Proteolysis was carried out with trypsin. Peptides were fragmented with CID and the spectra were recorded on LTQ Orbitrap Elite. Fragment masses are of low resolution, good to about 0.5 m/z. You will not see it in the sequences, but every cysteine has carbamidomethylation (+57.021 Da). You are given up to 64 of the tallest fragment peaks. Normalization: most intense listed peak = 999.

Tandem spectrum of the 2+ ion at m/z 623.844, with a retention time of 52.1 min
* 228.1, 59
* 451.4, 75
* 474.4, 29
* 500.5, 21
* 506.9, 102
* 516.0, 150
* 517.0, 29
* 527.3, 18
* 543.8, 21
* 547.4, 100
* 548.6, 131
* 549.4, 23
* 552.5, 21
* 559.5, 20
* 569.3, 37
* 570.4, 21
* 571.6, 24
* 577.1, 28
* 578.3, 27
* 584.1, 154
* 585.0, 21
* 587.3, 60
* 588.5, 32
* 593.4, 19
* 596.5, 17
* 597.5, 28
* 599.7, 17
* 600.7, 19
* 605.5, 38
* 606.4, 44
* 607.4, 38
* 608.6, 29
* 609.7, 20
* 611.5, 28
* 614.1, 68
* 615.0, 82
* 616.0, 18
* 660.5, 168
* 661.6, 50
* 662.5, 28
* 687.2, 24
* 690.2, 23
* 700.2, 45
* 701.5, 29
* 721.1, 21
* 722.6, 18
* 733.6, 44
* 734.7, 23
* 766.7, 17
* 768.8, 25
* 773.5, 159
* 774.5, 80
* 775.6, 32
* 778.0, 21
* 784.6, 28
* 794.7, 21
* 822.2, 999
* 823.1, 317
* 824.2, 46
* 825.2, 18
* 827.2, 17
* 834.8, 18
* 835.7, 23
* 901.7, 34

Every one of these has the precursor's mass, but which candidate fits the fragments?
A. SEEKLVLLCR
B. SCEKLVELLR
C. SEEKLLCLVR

It's C: SEEKLLCLVR. Matches among the b and y ions: 7 for A, 1 for B and 9 for C.

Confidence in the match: 99%
What each peak is: 660.5 y5, 773.5 y6, 516.0 y8²⁺, 506.9 y8-H2O²⁺, 547.4 y4, 615.0 parent-H2O²⁺, 774.5 y6 M+1, 587.3 b5, 661.6 y5 M+1, 569.3 b5-H2O, 901.7 y7, 474.4 b4